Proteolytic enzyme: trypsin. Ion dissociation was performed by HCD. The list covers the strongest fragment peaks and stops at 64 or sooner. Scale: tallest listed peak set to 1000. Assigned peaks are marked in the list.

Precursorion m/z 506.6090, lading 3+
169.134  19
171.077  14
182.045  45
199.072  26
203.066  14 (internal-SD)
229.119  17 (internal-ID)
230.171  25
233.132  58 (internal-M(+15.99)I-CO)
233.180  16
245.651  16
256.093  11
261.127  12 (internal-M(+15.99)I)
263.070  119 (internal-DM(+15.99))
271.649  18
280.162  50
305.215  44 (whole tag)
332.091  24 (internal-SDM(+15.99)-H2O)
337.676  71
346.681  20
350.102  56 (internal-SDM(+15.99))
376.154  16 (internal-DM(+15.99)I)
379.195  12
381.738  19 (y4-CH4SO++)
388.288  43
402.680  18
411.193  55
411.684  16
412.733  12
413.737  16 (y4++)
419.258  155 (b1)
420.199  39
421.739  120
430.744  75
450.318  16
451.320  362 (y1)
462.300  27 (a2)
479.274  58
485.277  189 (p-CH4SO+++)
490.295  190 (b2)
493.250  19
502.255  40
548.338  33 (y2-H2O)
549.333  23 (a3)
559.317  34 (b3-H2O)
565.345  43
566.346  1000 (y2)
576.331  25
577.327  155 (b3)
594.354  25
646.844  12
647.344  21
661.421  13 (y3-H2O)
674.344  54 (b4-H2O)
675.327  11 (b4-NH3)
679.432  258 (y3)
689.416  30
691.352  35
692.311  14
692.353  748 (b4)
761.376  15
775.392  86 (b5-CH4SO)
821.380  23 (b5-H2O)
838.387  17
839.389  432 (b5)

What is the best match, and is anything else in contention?
* (+304.21)-NASDM(+15.99)IDK(+304.21) [99%]